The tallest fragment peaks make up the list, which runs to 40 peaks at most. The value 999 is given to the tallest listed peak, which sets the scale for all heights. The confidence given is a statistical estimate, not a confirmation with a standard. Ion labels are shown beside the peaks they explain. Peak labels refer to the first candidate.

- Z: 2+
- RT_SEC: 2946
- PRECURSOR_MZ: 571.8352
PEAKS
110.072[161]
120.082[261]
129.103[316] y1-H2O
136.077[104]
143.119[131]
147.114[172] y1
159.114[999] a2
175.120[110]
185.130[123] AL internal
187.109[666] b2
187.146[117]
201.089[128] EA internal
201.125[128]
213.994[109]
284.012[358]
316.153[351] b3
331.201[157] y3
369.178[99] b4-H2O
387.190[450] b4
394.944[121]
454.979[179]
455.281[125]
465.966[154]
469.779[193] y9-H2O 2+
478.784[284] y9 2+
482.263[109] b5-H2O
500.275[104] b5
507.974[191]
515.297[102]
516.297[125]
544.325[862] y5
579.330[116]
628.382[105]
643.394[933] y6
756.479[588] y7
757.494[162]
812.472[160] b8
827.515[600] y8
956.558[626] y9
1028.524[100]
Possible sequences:
* SVEALVGRPSK [99%]
Mods: none; Chemical formula: C49H87N15O16; Matched intensity: 73%; From protein: T-box transcription factor TBX22 (TBX22, Q9Y458); Taxon: Homo sapiens

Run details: Organism(s): Homo sapiens. Acquired with HCD fragmentation.